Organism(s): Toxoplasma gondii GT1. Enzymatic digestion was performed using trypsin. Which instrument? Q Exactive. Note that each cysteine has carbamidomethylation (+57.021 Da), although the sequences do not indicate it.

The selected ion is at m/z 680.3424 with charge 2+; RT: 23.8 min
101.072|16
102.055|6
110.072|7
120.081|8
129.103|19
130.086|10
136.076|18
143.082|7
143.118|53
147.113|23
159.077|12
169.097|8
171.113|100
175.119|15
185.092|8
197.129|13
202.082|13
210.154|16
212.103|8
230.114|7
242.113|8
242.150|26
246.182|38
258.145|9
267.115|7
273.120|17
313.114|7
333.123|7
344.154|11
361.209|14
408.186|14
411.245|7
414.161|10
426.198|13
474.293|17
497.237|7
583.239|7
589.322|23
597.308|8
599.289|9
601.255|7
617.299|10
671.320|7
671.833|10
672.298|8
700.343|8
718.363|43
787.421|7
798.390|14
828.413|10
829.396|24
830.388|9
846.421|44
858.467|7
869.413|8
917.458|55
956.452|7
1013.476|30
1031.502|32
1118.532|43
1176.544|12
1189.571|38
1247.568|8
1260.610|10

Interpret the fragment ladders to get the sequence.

The precursor's neutral mass is 1358.670 Da, given m/z 680.3424 and charge 2+.

From the C-terminus, the y series, with water plus one proton (19.018) as its origin:
y1 147.113: +128.095 = K
y2 246.182: +99.069 = V
y3 361.209: +115.027 = D
y4 474.293: +113.084 = L/I
y5 589.322: +115.029 = D
y6 718.363: +129.041 = E
y7 846.421: +128.058 = Q
y8 917.458: +71.037 = A
y9 1031.502: +114.044 = N
y10 1118.532: +87.030 = S
y11 1189.571: +71.039 = A
y12 1260.610: +71.039 = A
MH+ exceeds the last y ion by 99.07, corresponding to V

b series | from N-terminus | start H+ (1.007):
b2 171.113: +170.106 = a gap, perhaps A + V, or G + L/I
b3 242.150: +71.037 = A

Match = VAASNAQEDLDVK, mass (calc.) = 1358.668 Da. The steps do not tell L from I, so the letters chosen there are not shown by the ladders.

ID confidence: high, 99%
Peak identities: 101.072: immonium Q, 102.055: immonium E, 129.103: y1-H2O, 130.086: y1-NH3, 143.082: internal-AA, 143.118: a2, 147.113: y1, 159.077: internal-AS, 171.113: b2, 202.082: internal-SN, 212.103: internal-AAS-H2O, 230.114: internal-AAS, 242.150: b3, 246.182: y2, 273.120: internal-ASN, 344.154: internal-AASN, 361.209: y3, 426.198: b5-NH3, 474.293: y4, 497.237: b6-NH3, 589.322: y5, 671.833: prec-NH3²⁺, 718.363: y6, 828.413: y7-H2O, 829.396: y7-NH3, 846.421: y7, 917.458: y8, 1031.502: y9, 1118.532: y10, 1189.571: y11, 1260.610: y12